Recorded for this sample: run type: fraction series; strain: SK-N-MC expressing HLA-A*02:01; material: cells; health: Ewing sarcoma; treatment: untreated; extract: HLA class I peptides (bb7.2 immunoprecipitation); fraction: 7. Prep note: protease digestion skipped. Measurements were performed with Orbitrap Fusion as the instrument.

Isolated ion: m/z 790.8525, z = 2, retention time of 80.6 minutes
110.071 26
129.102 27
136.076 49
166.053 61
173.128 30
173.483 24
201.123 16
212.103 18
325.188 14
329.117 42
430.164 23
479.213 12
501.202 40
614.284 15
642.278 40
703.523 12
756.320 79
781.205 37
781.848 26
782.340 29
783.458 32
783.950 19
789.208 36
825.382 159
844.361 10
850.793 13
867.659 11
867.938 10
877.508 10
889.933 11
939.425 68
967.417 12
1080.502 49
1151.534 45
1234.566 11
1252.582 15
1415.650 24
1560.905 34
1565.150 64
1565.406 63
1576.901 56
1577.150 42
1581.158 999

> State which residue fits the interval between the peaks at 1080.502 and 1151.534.
The match is alanine (A): gap 71.032, residue mass 71.037.

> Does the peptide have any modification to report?
Yes. Modification list: oxidation on M13.

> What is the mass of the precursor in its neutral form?
By the relation M = (m/z − 1.00728) × 2, M is 1579.690 Da.

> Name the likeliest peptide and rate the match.
SLYDYNPNLATYM(ox)
Match probability: 99%

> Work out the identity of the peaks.
imm(Y) 136.076
y1 166.053
a2 173.128
b2 201.123
internal PNL 325.188
y2 329.117
y3 430.164
b4 479.213
y4 501.202
y5 614.284
b5 642.278
b6 756.320
prec-H2O^2+ 781.848
prec-NH3^2+ 782.340
y7 825.382
y8 939.425
b8 967.417
b9 1080.502
b10 1151.534
b11-H2O 1234.566
b11 1252.582
b12 1415.650

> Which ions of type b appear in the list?
b2, b4, b5, b6, b8, b9, b10, b11 and b12.

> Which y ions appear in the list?
y1, y2, y3, y4, y5, y7 and y8.